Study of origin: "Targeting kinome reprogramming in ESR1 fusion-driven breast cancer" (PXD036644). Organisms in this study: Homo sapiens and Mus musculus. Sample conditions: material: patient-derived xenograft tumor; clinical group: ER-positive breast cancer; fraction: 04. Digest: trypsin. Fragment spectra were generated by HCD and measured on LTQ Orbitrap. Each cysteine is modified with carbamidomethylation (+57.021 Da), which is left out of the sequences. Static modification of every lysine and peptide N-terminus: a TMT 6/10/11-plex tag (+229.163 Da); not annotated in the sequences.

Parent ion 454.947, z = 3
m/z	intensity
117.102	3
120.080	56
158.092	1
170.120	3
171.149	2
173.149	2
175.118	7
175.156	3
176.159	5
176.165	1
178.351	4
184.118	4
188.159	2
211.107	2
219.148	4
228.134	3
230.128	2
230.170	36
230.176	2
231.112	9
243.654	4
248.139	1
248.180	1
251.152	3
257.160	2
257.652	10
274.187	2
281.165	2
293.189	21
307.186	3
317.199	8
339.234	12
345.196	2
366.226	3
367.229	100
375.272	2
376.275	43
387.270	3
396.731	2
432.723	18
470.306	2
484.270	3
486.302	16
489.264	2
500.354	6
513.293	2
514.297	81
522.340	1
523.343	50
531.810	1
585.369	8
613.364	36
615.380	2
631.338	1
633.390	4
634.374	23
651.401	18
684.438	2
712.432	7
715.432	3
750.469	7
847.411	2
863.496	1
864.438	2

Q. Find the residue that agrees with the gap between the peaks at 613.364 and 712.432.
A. The difference is 99.068, which corresponds to valine (V), residue mass 99.068.

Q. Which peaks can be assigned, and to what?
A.
- y1, 376.28
- y2, 523.34
- y3, 651.40
- y4, 750.47
- b1, 367.23
- b1^2, 184.12
- b2, 514.30
- b2^2, 257.65
- b3, 613.36
- b3^2, 307.19
- b4, 712.43
- y3-H2O, 633.39
- y3-NH3, 634.37
- a1, 339.23
- a2, 486.30
- a3, 585.37
- a4, 684.44
- int VQ, 228.13
- F immonium, 120.08
- tag ion, 230.17

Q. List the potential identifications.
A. HFVVQFK, probability 0.99

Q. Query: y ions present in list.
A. y1, y2, y3 and y4.

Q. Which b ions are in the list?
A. b1, b2, b3 and b4.